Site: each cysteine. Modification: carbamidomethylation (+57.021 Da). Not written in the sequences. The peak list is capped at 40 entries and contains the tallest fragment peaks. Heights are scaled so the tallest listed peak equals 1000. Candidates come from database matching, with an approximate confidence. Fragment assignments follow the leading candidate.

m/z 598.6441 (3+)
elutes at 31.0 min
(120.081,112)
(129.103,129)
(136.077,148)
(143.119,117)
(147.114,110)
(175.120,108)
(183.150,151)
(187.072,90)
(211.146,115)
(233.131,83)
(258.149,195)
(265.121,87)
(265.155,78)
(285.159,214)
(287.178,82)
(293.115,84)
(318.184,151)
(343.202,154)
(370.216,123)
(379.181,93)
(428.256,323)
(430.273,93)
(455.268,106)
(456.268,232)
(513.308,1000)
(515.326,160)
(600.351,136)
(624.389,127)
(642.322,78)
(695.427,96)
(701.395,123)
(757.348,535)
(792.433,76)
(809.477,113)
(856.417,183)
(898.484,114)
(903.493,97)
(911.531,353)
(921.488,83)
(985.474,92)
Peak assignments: 129.103 y1-H2O | 147.114 y1 | 379.181 b7 2+ | 624.389 y5 | 642.322 b6 | 695.427 y6 | 757.348 b7 | 792.433 y7-NH3 | 809.477 y7 | 856.417 b8 | 921.488 y8-NH3 | 985.474 b9
Match: RPVSSDDVENAINHIK (prob. 45%); or RPVSSDDVENALNHIK (prob. 45%)
These differ only by I and L, which have the same mass.
Neutral mass: 1792.910 Da

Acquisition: Enzyme: trypsin. Instrument and fragmentation method: LTQ Orbitrap Elite, HCD.